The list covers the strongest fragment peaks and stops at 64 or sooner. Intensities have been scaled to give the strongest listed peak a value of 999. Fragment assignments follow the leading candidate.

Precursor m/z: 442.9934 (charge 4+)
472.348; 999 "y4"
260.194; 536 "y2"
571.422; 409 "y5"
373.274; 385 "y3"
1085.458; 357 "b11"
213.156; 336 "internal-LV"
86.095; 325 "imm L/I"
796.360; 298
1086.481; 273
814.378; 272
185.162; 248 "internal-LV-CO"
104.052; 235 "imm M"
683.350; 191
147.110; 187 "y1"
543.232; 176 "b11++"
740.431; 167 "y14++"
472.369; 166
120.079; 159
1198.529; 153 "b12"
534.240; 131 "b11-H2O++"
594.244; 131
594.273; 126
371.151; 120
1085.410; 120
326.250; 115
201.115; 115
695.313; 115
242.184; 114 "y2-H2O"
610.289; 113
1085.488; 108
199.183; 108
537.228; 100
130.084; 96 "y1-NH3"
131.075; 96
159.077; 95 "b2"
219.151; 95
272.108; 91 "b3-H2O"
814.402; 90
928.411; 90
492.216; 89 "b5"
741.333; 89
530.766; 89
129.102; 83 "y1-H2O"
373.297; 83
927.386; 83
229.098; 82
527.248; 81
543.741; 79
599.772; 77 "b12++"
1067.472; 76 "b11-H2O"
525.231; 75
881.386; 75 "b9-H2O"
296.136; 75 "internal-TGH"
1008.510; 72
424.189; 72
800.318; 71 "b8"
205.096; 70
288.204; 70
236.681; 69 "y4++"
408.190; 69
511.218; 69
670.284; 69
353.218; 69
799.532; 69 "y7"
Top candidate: GTMTTGHNVADLVVILK (prob. 99%)
Mass error: -6.1 ppm; Explained intensity: 58%; Bonds covered: 11 of 16; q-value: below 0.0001; Observed mass: 1767.944 Da

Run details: The origin of the sample is Homo sapiens. Sample conditions: material: induced pluripotent stem cells; strain: 32R1-P32. The digestion used trypsin. MS/MS acquired on TripleTOF 5600.